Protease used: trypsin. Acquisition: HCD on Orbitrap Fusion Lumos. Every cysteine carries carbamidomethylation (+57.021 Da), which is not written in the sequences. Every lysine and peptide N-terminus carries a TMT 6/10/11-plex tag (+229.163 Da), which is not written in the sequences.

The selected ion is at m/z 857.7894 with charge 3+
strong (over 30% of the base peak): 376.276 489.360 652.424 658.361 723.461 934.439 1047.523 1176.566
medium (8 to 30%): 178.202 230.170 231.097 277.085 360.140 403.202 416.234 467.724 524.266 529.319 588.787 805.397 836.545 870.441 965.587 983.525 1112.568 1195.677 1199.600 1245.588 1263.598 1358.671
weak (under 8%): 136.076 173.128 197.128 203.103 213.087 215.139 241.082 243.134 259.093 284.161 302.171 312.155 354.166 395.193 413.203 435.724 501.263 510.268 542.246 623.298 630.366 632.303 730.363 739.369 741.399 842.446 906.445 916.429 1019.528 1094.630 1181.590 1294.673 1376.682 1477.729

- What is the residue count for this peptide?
  Length: 18 residues.

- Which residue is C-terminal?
  Lysine, K.

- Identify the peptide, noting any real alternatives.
  - ADLEM[+15.9949]Q[+0.9840]IESLTEELAYLK | 99%

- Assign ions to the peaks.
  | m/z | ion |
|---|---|
| 136.076 | immonium Y |
| 197.128 | int. LT-H2O |
| 203.103 | int. TE-CO |
| 213.087 | int. TE-H2O |
| 215.139 | int. LT |
| 230.170 | intact tag |
| 231.097 | int. TE |
| 241.082 | int. EE-H2O |
| 243.134 | int. LE |
| 259.093 | int. EE |
| 277.085 | int. EM[+15.9949] |
| 284.161 | int. SLT-H2O |
| 302.171 | int. SLT |
| 360.140 | int. TEE |
| 376.276 | y1 |
| 416.234 | b2 |
| 489.360 | y2 |
| 529.319 | b3 |
| 630.366 | a4 |
| 652.424 | y3 |
| 658.361 | b4 |
| 723.461 | y4 |
| 741.399 | b5-CH4SO |
| 805.397 | b5 |
| 836.545 | y5 |
| 870.441 | b6-CH4SO |
| 906.445 | a6 |
| 916.429 | b6-H2O |
| 934.439 | b6 |
| 965.587 | y6 |
| 983.525 | b7-CH4SO |
| 1019.528 | a7 |
| 1047.523 | b7 |
| 1094.630 | y7 |
| 1112.568 | b8-CH4SO |
| 1176.566 | b8 |
| 1195.677 | y8 |
| 1199.600 | b9-CH4SO |
| 1245.588 | b9-H2O |
| 1263.598 | b9 |
| 1358.671 | b10-H2O |
| 1376.682 | b10 |
| 1477.729 | b11 |

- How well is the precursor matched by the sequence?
  Expected m/z 857.7887; deviation +0.8 ppm.